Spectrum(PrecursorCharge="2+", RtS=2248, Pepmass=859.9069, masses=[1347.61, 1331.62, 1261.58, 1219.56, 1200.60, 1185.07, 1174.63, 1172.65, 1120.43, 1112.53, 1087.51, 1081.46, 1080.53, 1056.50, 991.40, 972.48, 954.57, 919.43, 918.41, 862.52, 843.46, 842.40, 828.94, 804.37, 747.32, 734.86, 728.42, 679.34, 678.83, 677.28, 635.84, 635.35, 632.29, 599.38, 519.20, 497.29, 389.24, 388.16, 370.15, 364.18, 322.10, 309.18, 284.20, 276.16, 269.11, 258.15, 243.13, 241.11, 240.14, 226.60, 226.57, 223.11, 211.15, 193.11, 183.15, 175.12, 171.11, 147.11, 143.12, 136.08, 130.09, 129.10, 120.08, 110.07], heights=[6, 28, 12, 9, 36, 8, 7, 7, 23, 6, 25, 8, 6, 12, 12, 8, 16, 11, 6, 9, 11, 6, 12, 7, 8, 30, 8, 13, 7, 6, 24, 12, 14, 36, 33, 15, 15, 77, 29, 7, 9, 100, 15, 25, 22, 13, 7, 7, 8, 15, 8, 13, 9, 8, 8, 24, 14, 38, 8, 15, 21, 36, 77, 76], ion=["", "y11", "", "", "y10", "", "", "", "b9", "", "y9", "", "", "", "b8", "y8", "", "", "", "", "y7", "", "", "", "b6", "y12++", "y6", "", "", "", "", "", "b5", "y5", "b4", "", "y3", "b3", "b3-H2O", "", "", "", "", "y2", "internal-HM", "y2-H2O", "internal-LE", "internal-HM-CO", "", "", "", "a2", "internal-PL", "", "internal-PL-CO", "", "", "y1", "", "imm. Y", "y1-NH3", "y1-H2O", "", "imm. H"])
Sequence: SYHMIDEDEPLLEK, 0.99
Modifications: none; Chemical formula: C75H115N17O27S; Calculated mass: 1717.7869 Da; Precursor mass error: +7.2 ppm

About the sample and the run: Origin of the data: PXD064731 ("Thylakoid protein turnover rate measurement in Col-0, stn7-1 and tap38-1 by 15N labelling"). Biological source: Arabidopsis thaliana. Recorded for this sample: strain: Col-0; genotype: wild type; treatment: 15N metabolic labelling. Cleaved with trypsin. The instrument in this experiment was Orbitrap Exploris 240; ions were fragmented by HCD.